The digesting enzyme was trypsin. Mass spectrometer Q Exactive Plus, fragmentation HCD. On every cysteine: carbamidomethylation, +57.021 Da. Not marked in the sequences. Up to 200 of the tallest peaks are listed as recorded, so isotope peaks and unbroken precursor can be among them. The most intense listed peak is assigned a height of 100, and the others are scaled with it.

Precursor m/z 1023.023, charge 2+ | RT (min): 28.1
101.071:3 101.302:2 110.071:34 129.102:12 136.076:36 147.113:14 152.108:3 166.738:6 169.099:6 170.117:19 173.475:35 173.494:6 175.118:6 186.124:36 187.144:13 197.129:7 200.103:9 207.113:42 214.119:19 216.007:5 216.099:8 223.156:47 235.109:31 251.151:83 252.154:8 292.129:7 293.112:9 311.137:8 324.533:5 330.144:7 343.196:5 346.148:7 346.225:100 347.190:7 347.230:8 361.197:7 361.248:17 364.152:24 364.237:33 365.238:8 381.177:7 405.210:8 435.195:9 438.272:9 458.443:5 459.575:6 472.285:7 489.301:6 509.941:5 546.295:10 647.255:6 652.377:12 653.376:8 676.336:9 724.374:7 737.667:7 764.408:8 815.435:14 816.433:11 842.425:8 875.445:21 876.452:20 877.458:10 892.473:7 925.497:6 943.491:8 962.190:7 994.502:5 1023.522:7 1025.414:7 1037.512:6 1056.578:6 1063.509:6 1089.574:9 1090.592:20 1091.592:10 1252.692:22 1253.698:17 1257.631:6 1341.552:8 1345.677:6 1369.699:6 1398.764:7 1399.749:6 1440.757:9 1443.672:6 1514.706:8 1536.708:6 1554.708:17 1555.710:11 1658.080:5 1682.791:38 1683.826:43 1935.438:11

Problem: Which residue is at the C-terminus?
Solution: Lysine [K].

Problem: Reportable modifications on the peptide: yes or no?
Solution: Yes, report hydroxyisobutyrylation on K15.

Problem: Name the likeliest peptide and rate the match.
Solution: AYEAQTEPVLQYYQK[+86.0368]K, strong, 90%

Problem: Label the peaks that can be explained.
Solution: 101.07 Q immonium; 129.10 y1-H2O; 136.08 Y immonium; 147.11 y1; 207.11 a2; 235.11 b2; 361.25 y2; 364.15 b3; 435.20 b4; 438.27 internal PVLQ; 472.29 y3-NH3; 489.30 y3; 652.38 y4; 653.38 y4 M+1; 815.44 y5; 816.43 y5 M+1; 943.49 y6; 1056.58 y7; 1252.69 y9; 1253.70 y9 M+1

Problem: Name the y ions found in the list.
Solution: y1, y2, y3, y4, y5, y6, y7 and y9.